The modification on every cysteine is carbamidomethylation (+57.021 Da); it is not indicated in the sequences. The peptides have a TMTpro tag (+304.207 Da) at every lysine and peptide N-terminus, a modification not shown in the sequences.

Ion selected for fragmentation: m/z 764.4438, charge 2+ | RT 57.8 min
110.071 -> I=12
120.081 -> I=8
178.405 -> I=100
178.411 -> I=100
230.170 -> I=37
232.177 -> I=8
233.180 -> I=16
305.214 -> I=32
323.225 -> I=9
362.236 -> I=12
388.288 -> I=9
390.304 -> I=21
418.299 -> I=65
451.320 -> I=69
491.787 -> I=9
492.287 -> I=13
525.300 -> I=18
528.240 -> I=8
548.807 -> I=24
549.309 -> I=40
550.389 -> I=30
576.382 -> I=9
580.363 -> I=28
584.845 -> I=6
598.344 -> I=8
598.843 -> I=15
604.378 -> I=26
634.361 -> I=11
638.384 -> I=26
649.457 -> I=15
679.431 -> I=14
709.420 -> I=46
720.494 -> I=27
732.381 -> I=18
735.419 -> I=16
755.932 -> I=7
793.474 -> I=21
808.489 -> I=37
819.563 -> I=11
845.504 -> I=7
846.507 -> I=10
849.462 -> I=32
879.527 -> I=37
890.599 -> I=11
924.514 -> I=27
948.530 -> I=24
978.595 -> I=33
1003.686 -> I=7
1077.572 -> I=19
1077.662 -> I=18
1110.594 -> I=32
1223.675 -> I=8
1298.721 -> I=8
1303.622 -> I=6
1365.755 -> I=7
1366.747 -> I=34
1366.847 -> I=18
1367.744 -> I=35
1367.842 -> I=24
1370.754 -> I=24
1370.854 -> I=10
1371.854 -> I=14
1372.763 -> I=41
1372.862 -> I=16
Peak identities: 451.32 y1 +K; 580.36 y2 +E; 679.43 y3 +V; 793.47 y4 +N; 924.51 y5 +M; 1110.59 y6 +W; 418.30 b1 +L; 604.38 b2 +W; 735.42 b3 +M; 849.46 b4 +N; 948.53 b5 +V; 1077.57 b6 +E; 390.30 a1; 576.38 a2; 755.93 p-NH3++; 305.21 cleaved tag
First choice: LWMNVEK
Certainty: confident, 99%
Mods: only the fixed ones
Calculated monoisotopic mass: 1526.8776 Da
Precursor error: -3.0 ppm
Bond coverage: 6 of 6
Precursor neutral mass: 1526.873 Da
Residues the ladder does not order: none

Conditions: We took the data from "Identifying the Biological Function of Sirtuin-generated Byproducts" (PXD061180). The sample under study is from Homo sapiens. Protease for the digest: trypsin. The spectra come from Orbitrap Fusion Lumos, and fragmentation was by HCD.